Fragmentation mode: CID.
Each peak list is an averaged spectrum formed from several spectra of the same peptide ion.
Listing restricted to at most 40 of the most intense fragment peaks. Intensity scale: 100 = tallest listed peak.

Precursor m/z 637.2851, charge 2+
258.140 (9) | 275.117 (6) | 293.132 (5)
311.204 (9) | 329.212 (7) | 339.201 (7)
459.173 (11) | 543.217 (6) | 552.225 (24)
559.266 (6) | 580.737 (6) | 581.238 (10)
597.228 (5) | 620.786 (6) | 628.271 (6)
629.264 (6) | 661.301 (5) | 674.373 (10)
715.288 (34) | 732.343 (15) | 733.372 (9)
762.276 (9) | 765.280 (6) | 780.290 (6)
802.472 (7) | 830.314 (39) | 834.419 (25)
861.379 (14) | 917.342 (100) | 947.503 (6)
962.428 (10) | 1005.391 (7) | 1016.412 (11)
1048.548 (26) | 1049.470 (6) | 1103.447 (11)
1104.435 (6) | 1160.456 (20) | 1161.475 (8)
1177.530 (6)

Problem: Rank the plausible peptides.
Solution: LGSVSDYC(cam)VHH
Posterior probability: 0.99
Competing matches: none close

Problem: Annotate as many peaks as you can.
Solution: 258.140: b_3 | 275.117: y_2-H2O | 293.132: y_2 | 339.201: b_4-H2O | 459.173: y_7++ | 543.217: y_9-H2O++ | 552.225: y_4 | 559.266: b_6 | 580.737: y_10++ | 628.271: p-H2O++ | 715.288: y_5 | 830.314: y_6 | 917.342: y_7 | 1016.412: y_8 | 1103.447: y_9 | 1104.435: y_9 isotope | 1160.456: y_10 | 1161.475: y_10 isotope

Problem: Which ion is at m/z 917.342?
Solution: The peak at m/z 917.342 is y_7: the last 7 residues (SDYCVHH), charge 1+.

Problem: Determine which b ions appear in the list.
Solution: b3 and b6.

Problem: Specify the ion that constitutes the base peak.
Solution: Peak m/z 917.342 -> y_7: the last 7 residues (SDYCVHH), charge 1+.

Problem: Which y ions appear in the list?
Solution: y2, y4, y5, y6, y7, y8, y9 and y10.